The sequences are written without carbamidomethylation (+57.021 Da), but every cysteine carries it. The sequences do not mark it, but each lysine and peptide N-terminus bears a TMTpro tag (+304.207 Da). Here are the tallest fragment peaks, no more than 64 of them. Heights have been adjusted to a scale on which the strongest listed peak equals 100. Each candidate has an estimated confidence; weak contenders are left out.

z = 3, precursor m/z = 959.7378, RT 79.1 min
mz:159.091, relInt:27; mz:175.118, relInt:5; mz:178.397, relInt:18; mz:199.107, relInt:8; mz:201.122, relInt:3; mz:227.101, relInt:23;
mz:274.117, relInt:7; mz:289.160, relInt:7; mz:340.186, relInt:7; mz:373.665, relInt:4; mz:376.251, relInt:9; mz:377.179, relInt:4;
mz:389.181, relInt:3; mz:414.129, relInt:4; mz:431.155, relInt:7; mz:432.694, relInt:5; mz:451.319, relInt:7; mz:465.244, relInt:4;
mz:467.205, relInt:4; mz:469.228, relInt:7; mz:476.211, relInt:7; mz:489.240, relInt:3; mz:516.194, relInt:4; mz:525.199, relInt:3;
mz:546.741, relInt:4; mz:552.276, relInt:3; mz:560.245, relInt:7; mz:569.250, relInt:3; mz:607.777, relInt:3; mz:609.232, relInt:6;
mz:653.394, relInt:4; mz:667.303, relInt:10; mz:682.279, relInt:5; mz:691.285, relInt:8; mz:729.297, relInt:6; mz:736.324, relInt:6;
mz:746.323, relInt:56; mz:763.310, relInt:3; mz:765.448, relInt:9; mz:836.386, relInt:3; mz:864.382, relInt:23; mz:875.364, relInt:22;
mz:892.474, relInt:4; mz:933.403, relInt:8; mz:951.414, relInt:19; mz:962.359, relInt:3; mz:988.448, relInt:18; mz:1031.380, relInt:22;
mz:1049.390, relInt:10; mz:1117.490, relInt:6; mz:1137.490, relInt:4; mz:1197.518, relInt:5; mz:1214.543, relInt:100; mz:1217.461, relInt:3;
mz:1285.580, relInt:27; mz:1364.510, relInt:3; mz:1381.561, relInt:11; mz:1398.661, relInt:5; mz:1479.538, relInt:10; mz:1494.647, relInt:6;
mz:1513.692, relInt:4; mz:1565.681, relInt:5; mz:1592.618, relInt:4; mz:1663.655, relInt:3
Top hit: CSDS[Phospho]QSWEDIAPEIEPCAENR
How sure: 99%
Modified residues: phosphorylation on S4; Molecular formula: C109[13C]7H179N30[15N]2O47PS2; Explained intensity: 79%; From protein: TP53-binding protein 1 (TP53BP1, Q12888); Position in protein: 781-801; Organism: Homo sapiens; Stretches of unproven order: S4-Q5, W7-E8, P16-C17, A18-E19
Fragment annotation:
imm(W) 159.091
y1 175.118
internal PE-CO 199.107
internal PE 227.101
internal SW 274.117
y2 289.160
internal PEI 340.186
y6^2 373.665
internal WED 431.155
b1 465.244
internal PEIE 469.228
y4 489.240
b2 552.276
y10^2 607.777
b3 667.303
y6-NH3 729.297
b4-H3PO4 736.324
y6 746.323
b5-H3PO4 864.382
y7 875.364
b6-H3PO4 951.414
b5 962.359
y8 988.448
b6-H2O 1031.380
b6 1049.390
y9 1117.490
b7-H3PO4 1137.490
y10-NH3 1197.518
y10 1214.543
b7-H2O 1217.461
y11 1285.580
b8 1364.510
b9-H3PO4 1381.561
y12 1398.661
b9 1479.538
b10-H3PO4 1494.647
y13 1513.692
b11-H3PO4 1565.681
b10 1592.618
b11 1663.655

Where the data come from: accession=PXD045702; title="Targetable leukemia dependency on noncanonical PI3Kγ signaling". Source species: Homo sapiens. Conditions of this sample: extract: phosphopeptide enrichment (Fe-NTA). Digestion was done with trypsin. Recorded with HCD fragmentation (instrument: Orbitrap Fusion Lumos).